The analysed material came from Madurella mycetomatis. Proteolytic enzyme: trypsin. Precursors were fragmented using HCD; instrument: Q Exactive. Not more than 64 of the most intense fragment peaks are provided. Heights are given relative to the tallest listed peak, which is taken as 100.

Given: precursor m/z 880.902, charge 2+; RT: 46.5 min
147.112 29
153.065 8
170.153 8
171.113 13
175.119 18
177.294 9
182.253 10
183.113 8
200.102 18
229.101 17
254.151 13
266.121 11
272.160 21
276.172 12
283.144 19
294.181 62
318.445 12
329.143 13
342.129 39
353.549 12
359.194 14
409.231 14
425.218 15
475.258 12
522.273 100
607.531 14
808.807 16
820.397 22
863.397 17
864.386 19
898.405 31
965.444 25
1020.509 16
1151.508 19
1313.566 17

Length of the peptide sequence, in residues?
14 residues long.

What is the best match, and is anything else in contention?
KFAQEYMPEDPMFK, probability 0.99

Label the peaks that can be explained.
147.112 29 y1
153.065 8 none
170.153 8 none
171.113 13 none
175.119 18 none
177.294 9 none
182.253 10 none
183.113 8 none
200.102 18 none
229.101 17 none
254.151 13 none
266.121 11 none
272.160 21 none
276.172 12 b2
283.144 19 none
294.181 62 y2
318.445 12 none
329.143 13 int(AQE)
342.129 39 int(PED)
353.549 12 none
359.194 14 none
409.231 14 none
425.218 15 y3
475.258 12 b4
522.273 100 y4
607.531 14 none
808.807 16 none
820.397 22 none
863.397 17 y7
864.386 19 none
898.405 31 b7
965.444 25 none
1020.509 16 none
1151.508 19 none
1313.566 17 none

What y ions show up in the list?
y1, y2, y3, y4 and y7.

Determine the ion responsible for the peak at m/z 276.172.
You are looking at b2 at m/z 276.172, which corresponds to the first 2 residues (KF), charge 1+.